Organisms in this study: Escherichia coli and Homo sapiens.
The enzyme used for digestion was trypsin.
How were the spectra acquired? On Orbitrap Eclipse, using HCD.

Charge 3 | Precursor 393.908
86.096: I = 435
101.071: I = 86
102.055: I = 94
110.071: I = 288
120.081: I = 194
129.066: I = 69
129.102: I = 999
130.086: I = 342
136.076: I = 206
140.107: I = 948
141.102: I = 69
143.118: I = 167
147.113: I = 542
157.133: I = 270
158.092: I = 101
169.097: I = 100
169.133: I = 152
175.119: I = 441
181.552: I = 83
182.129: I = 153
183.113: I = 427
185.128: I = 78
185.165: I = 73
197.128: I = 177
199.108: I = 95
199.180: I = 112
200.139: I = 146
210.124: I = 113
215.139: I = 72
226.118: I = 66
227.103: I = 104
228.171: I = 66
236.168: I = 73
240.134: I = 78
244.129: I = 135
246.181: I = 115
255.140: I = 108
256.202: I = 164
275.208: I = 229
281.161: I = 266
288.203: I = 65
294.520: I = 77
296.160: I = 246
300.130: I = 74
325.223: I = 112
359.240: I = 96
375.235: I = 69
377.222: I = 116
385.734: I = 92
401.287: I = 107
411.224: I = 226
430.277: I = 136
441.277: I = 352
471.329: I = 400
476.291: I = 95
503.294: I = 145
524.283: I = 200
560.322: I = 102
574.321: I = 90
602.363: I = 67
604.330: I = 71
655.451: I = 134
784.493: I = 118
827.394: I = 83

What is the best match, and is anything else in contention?
QVAPEK(+56.03)PVKK, probable

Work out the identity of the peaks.
147.113 y1, 275.208 y2, 471.329 y4, 236.168 y4^2, 655.451 y5, 784.493 y6, 441.277 y7^2, 294.520 y7^3, 129.102 y1-18, 130.086 y1-17, 210.124 b2-18, 281.161 b3-18, 101.071 a1, 200.139 a2, 325.223 PVK internal, 411.224 PEK(+56.03) internal, 102.055 imm(E)